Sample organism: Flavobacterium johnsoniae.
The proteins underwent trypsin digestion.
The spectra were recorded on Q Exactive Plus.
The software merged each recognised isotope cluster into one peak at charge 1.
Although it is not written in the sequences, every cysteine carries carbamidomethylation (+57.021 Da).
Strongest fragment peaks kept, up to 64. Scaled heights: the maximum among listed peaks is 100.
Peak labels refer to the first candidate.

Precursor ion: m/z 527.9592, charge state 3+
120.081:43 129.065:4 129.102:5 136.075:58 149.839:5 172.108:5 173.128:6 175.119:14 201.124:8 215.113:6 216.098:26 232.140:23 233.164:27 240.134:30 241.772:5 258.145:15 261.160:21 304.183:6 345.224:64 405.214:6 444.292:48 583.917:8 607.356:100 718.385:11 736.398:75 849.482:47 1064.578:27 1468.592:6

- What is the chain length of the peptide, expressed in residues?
  Its length is 14 residues.

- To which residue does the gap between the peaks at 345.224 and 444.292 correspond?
  The match is valine (V): gap 99.068, residue mass 99.068.

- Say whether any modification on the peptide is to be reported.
  No reportable modification.

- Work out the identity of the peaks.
  120.08: Imm-F
136.08: Imm-Y
173.13: int(SI-CO)
175.12: y1
201.12: int(SI)
215.11: y2-NH3
216.10: int(SQ)
232.14: y2
233.16: int(IF-CO)
240.13: b3-H2O
258.15: b3
261.16: int(IF)
304.18: y5++
345.22: y3
405.21: b4
444.29: y4
607.36: y5
718.39: y6-H2O
736.40: y6
849.48: y7
1064.58: y9

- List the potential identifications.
  GSIFLSQLEYVIGR (99%)

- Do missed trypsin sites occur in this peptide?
  None.

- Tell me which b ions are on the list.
  b3 and b4.

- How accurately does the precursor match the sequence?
  m/z calculated: 527.9594. Resulting error: -0.3 ppm.

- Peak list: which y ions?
  y1, y2, y3, y4, y5, y6, y7 and y9.